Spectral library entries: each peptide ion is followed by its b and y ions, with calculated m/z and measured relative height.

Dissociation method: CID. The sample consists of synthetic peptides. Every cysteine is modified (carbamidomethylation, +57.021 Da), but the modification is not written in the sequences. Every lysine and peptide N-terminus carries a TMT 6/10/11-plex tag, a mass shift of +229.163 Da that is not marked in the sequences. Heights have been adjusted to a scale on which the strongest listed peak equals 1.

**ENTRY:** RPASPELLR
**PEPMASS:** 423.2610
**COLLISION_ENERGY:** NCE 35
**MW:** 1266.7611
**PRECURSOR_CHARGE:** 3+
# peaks
175.12 -> I=0.390 y1
193.64 -> I=0.070 b1^2
242.17 -> I=0.010 b2^2
277.68 -> I=0.070 b3^2
288.20 -> I=0.060 y2
314.19 -> I=0.490 y5^2
321.20 -> I=0.300 b4^2
357.71 -> I=0.050 y6^2
369.73 -> I=0.150 b5^2
386.27 -> I=0.070 b1
401.29 -> I=0.430 y3
434.25 -> I=0.870 b6^2
441.76 -> I=0.040 y8^2
490.79 -> I=1.000 b7^2
530.33 -> I=0.180 y4
547.33 -> I=0.870 b8^2
627.38 -> I=0.560 y5
641.39 -> I=0.020 b4
714.41 -> I=0.100 y6
785.45 -> I=0.010 y7
867.49 -> I=0.040 b6
882.50 -> I=0.060 y8
980.57 -> I=0.070 b7

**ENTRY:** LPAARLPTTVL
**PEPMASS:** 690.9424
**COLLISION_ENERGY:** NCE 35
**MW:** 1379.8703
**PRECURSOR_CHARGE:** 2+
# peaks
231.17 -> I=0.010 y2
343.25 -> I=0.320 b1
369.74 -> I=0.030 b5^2
426.29 -> I=0.010 b6^2
511.34 -> I=0.020 b3
525.34 -> I=0.020 b8^2
530.32 -> I=0.020 y5
575.86 -> I=0.110 b9^2
582.38 -> I=0.010 b4
625.40 -> I=0.170 b10^2
643.40 -> I=0.010 y6
738.48 -> I=0.020 b5
851.57 -> I=0.020 b6
870.54 -> I=0.010 y8
941.58 -> I=0.010 y9
1038.63 -> I=1.000 y10
1150.71 -> I=0.010 b9

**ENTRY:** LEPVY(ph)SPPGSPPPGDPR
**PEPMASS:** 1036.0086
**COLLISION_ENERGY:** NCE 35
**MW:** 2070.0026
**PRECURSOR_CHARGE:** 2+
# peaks
343.25 -> I=0.040 b1
444.22 -> I=0.020 y4
472.30 -> I=0.250 b2
541.27 -> I=0.010 y5
638.33 -> I=0.060 y6
668.42 -> I=0.050 b4
735.38 -> I=0.420 y7
822.41 -> I=0.050 y8
879.43 -> I=0.010 y9
911.45 -> I=0.080 b5
976.48 -> I=0.020 y10
998.48 -> I=0.150 b6
1073.54 -> I=0.110 y11
1095.53 -> I=0.020 b7
1160.57 -> I=0.040 y12
1249.61 -> I=0.070 b9
1336.64 -> I=0.140 b10
1403.60 -> I=0.020 y13
1433.69 -> I=0.040 b11
1502.67 -> I=0.010 y14
1599.72 -> I=0.180 y15
1684.82 -> I=0.020 b14
1728.76 -> I=0.020 y16
1799.85 -> I=1.000 b15

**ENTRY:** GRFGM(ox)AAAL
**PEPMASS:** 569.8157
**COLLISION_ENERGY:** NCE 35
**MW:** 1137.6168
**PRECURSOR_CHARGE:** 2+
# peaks
203.14 -> I=0.050 y2
324.19 -> I=0.030 b4^2
345.21 -> I=0.040 y4
397.71 -> I=0.060 b5^2
433.23 -> I=0.090 b6^2
443.29 -> I=0.060 b2
468.75 -> I=0.500 b7^2
492.25 -> I=0.010 y5
504.27 -> I=1.000 b8^2
549.27 -> I=0.050 y6
590.36 -> I=0.030 b3
647.38 -> I=0.010 b4
696.34 -> I=0.010 y7
794.42 -> I=0.030 b5
852.44 -> I=0.020 y8
865.46 -> I=0.020 b6
936.49 -> I=0.040 b7
1007.53 -> I=0.020 b8

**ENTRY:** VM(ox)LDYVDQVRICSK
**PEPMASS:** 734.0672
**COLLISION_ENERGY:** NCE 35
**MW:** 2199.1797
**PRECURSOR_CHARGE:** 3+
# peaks
560.33 -> I=1.000 y7^2
623.34 -> I=0.071 y3
704.39 -> I=0.143 b4
748.91 -> I=0.643 y10^2
936.48 -> I=0.143 y13^2
991.59 -> I=0.071 y6
1081.54 -> I=0.214 b7